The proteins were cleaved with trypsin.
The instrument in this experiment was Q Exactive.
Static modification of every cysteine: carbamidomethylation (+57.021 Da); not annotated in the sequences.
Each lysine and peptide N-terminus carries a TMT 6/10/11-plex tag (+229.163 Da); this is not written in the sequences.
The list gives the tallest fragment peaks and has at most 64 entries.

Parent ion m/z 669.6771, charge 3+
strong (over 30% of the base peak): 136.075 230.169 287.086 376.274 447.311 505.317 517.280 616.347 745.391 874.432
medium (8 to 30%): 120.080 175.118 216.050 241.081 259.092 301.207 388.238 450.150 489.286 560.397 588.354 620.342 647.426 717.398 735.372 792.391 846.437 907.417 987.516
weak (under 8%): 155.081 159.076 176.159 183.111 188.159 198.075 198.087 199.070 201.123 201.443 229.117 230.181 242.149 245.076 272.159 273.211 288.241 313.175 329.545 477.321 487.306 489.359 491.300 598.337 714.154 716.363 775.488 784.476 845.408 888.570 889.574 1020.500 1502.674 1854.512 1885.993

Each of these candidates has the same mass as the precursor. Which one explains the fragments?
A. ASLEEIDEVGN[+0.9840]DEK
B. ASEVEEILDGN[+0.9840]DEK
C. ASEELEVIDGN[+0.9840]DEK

Chosen: B (ASEVEEILDGN[+0.9840]DEK). b and y ion matches: 9 for A, 14 for B and 11 for C.

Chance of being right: 99%
Peak labels: 201.123 -> internal EV-CO, 229.117 -> internal EV, 230.169 -> cleaved tag, 241.081 -> internal EE-H2O, 245.076 -> internal DE, 259.092 -> internal EE, 273.211 -> a1, 301.207 -> b1, 376.274 -> y1, 388.238 -> b2, 487.306 -> y2-H2O, 489.286 -> a3, 505.317 -> y2, 517.280 -> b3, 588.354 -> a4, 598.337 -> b4-H2O, 616.347 -> b4, 620.342 -> y3, 717.398 -> a5, 735.372 -> y4, 745.391 -> b5, 792.391 -> y5, 846.437 -> a6, 874.432 -> b6, 907.417 -> y6, 987.516 -> b7, 1020.500 -> y7